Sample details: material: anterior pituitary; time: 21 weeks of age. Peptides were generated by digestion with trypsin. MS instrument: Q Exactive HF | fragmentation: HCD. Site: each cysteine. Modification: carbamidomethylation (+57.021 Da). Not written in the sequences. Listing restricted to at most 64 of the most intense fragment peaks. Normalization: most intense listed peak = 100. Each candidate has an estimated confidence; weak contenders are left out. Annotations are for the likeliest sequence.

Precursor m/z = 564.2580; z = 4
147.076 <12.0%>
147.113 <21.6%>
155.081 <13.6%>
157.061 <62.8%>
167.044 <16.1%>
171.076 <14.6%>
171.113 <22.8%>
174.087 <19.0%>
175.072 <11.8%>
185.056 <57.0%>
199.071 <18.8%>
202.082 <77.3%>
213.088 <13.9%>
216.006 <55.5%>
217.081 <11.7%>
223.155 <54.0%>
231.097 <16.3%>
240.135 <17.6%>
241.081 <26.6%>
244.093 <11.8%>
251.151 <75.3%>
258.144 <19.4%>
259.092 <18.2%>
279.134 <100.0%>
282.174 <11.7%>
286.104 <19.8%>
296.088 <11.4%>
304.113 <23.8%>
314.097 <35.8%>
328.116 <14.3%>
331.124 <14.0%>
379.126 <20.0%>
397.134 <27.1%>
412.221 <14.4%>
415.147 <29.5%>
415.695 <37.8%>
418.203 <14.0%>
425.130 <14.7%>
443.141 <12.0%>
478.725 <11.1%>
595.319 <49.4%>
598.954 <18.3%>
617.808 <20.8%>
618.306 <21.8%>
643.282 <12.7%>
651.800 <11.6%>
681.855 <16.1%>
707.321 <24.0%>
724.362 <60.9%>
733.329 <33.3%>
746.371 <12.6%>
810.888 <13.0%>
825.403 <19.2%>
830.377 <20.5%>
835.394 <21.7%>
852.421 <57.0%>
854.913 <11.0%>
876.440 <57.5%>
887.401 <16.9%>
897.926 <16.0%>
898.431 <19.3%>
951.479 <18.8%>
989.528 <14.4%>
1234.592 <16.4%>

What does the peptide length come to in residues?
It contains 19 residues.

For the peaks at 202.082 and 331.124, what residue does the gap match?
Gap 129.042: glutamate (E), residue mass 129.043.

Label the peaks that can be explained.
y1: 147.11
a2: 174.09
b2-17: 185.06
b2: 202.08
y2-18: 258.14
internal-ESS-18: 286.10
internal-ESS: 304.11
b3-17: 314.10
b3: 331.12
internal-EKGP: 412.22
y6-17^2: 418.20
b4-17: 443.14
y4: 595.32
y15^3: 598.95
y10^2: 617.81
y10^2 isotope: 618.31
y11^2: 681.86
y5: 724.36
y12^2: 746.37
y13^2: 810.89
y6-17: 835.39
y6: 852.42
y15^2: 897.93
y15^2 isotope: 898.43
y7: 951.48
y10: 1234.59

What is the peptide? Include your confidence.
SNEESSEEKGPEVQEYREK
Reliability: 0.99

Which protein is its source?
14-3-3 protein sigma (SFN, Q0VC36), residues 69 to 87.

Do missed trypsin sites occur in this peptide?
2 missed, following K9 and R17.

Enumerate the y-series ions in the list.
y1, y4, y5, y6, y7, y10, y11, y12, y13 and y15.

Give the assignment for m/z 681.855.
m/z 681.855 is assigned as y11^2, that is, the last 11 residues (KGPEVQEYREK), charge 2+.